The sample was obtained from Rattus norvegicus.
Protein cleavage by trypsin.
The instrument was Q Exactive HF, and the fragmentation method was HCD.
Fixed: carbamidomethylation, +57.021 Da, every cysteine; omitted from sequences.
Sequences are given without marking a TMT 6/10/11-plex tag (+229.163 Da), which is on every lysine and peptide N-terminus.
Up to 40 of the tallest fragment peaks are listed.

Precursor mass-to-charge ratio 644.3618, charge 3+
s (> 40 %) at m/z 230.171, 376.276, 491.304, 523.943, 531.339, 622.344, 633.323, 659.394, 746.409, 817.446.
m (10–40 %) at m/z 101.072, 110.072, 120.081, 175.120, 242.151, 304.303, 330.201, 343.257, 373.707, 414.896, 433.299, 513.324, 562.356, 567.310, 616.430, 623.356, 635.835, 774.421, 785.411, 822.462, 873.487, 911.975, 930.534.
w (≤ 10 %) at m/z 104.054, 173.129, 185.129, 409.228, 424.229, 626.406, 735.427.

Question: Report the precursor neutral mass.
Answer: 1930.064 Da, found by subtracting 1.00728 from the m/z and multiplying the difference by 3.

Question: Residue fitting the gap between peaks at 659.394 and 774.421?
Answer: That is a gap of 115.027, so it matches aspartate (D) (residue mass 115.027).

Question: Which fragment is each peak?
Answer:
m/z 101.07: Q immonium
m/z 104.05: M immonium
m/z 185.13: internal AL
m/z 230.17: intact tag
m/z 242.15: internal IQ
m/z 330.20: y4++
m/z 376.28: y1
m/z 433.30: y2
m/z 633.32: b4
m/z 659.39: y4
m/z 746.41: b5
m/z 774.42: y5
m/z 817.45: b6
m/z 873.49: y6
m/z 930.53: b7

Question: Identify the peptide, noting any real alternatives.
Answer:
- MSNALAIQVDPEGK	secure, 99%

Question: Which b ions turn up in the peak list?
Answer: b4, b5, b6 and b7.

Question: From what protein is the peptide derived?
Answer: SNW domain-containing protein 1 (Snw1, D4A8G7), residues 140 to 153.

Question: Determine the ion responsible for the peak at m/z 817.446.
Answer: For m/z 817.446, the assignment is b6: the first 6 residues (MSNALA), charge 1+.

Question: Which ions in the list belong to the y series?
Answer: y1, y2, y4, y5 and y6.